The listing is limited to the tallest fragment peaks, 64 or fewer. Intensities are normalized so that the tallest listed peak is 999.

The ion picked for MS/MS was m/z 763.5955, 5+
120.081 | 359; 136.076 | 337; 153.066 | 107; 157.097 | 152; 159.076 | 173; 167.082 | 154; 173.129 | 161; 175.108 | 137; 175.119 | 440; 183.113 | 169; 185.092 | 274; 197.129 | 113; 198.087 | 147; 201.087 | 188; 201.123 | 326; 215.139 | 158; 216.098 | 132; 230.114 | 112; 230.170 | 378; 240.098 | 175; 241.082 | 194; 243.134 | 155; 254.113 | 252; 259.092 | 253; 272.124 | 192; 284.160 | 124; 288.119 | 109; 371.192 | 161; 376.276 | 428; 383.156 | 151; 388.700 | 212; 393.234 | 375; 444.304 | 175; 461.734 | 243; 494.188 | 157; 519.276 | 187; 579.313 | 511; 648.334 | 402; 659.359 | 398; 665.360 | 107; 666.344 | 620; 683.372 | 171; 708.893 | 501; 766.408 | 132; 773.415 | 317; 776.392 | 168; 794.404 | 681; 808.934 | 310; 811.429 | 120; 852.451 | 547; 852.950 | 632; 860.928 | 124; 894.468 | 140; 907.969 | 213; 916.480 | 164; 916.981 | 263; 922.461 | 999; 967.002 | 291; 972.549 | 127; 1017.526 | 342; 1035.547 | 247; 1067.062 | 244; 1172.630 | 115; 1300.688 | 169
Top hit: [TMT6plex]-YWSQQIEESTTVVTTQSAEVGAAETTLTELRR
ID confidence: 0.99
Also possible: none found
Elemental formula: C161[13C]4H266N43[15N]O59
Monoisotopic mass: 3812.9271 Da
Error: +3.7 ppm
Intensity explained: 81%
Order not shown by the fragments: E7-V12, G21-E29, L30-R31
Peak identities: imm. Y 136.08 | int(VG) 157.10 | int(SA) 159.08 | int(TV-CO) 173.13 | y1 175.12 | int(TV-H2O) 183.11 | int(TL-H2O) 197.13 | int(SQ-H2O) 198.09 | int(AE) 201.09 | int(TV) 201.12 | int(TL) 215.14 | int(SQ) 216.10 | int(TQ) 230.11 | tag ion 230.17 | int(EE-H2O) 241.08 | int(IE) 243.13 | int(AAE-H2O) 254.11 | int(EE) 259.09 | int(AAE) 272.12 | int(SAE) 288.12 | int(QIE) 371.19 | b1 393.23 | y3 444.30 | b2 579.31 | b3-H2O 648.33 | y12(2+) 659.36 | b3 666.34 | y13(2+) 708.89 | a4 766.41 | y14(2+) 773.42 | b4-H2O 776.39 | b4 794.40 | y15(2+) 808.93 | y16(2+) 852.45 | y16(2+) M+1 852.95 | a5 894.47 | y17-NH3(2+) 907.97 | y17(2+) 916.48 | y17(2+) M+1 916.98 | b5 922.46 | y18(2+) 967.00 | y8-NH3 972.55 | y19(2+) 1017.53 | b6 1035.55 | y20(2+) 1067.06 | y10-NH3 1172.63 | y12-NH3 1300.69

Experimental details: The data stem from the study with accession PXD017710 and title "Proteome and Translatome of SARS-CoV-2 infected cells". This one is from Homo sapiens. Sample conditions: run type: fraction series; material: cells; fraction: 3. The digestion used trypsin. These are HCD spectra acquired on Q Exactive HF.